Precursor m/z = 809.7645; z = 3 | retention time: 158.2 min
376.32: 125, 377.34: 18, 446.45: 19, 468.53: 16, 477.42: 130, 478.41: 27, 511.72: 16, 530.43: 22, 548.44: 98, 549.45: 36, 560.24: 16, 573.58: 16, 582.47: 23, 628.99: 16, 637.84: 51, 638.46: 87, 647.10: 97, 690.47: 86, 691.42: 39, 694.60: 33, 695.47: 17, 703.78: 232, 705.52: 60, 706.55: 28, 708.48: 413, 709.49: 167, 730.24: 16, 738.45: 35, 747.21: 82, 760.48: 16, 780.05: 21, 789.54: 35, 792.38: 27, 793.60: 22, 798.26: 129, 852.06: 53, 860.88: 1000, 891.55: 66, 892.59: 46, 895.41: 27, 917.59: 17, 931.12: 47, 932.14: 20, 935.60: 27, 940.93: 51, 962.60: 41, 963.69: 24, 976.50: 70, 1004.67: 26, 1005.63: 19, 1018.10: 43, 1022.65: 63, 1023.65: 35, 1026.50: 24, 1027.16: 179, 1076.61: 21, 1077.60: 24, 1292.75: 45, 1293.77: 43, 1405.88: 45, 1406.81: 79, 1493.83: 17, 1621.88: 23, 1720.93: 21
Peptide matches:
1) [TMT6plex]-IQYAWANSEISQVC[Carbamidomethyl]ATK[TMT6plex] | 0.99
Modifications: a TMT 6/10/11-plex tag on the N-terminus, carbamidomethylation on C14 and a TMT 6/10/11-plex tag on K17 | Formula: C102[13C]8H173N25[15N]2O32S | Theoretical neutral mass: 2426.2670 Da | Intensity explained: 72% | From protein: Fidgetin-like protein 1 (FIGNL1, Q6PIW4) | Residues: 41-57 | Organism: Homo sapiens | Observed mass: 2426.272 Da | Residues the ladder does not order: I1-A4, Q12-V13
Peak assignments:
376.32	y1
377.34	y1 iso1
477.42	y2
478.41	y2 iso1
530.43	y3-H2O
548.44	y3
549.45	y3 iso1
582.47	b8^2
647.10	b9^2
690.47	y4-H2O
694.60	b10-H2O^2
703.78	b10^2
705.52	b4
706.55	b4 iso1
708.48	y4
709.49	y4 iso1
747.21	b11^2
789.54	y5-H2O
860.88	b13^2
891.55	b5
892.59	b5 iso1
935.60	y6
962.60	b6
963.69	b6 iso1
1004.67	y7-H2O
1005.63	y7-H2O iso1
1022.65	y7
1023.65	y7 iso1
1026.50	b16^2
1076.61	b7
1292.75	b9
1293.77	b9 iso1
1405.88	b10

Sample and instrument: Species of origin: Homo sapiens. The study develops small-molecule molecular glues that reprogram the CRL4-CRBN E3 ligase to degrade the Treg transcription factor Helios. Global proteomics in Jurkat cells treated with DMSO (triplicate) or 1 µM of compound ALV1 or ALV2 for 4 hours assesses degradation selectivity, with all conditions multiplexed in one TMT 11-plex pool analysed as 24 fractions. The sample: run type: fraction series; strain: Jurkat; material: cells; health: T-cell acute lymphoblastic leukemia cell line; time: 4 hours; tmt channels: vehicle (DMSO) x3, ALV1 1 µM, ALV2 1 µM; fraction: 16. Protein digestion was performed with trypsin. Instrument used: Orbitrap Fusion Lumos. Fragmentation used: CID. MS2 resolution: low (0.5 m/z tolerance).